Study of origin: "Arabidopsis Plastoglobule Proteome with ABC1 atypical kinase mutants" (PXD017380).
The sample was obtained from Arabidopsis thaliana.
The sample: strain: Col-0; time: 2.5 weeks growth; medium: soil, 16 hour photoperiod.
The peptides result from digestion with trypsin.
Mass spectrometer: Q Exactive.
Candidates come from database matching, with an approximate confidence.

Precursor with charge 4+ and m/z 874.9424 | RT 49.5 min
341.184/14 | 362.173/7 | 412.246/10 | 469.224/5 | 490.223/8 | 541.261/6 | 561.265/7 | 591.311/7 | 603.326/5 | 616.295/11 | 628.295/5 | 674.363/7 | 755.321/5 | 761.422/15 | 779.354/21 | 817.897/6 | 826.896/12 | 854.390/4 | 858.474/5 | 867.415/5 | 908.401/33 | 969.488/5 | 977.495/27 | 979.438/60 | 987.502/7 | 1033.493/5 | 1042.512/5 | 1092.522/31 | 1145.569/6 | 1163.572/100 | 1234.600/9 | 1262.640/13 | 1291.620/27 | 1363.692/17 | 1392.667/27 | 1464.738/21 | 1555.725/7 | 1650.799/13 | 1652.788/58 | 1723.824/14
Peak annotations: y3 = 469.224 | y4 = 616.295 | y5 = 779.354 | y6 = 908.401 | y7 = 979.438 | y7^2+ = 490.223 | y8 = 1092.522 | y10 = 1234.600 | y11 = 1291.620 | y12 = 1392.667 | y13 = 1555.725 | y14 = 1652.788 | y14^2+ = 826.896 | y15 = 1723.824 | b10 = 987.502 | y14-H2O^2+ = 817.897 | b10-H2O = 969.488 | int PYT = 362.173 | int PYTGAA = 561.265
Putative peptide: TIVVAETADSPATLQYLAPYTGAALAEYFMYR, 90%
Modified residues: none; Monoisotopic mass: 3495.7272 Da; Mass error: +3.8 ppm; Share of listed intensity explained: 55%; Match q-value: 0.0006; Protein match: ATP synthase subunit alpha, chloroplastic (atpA, P56757); Species: Arabidopsis thaliana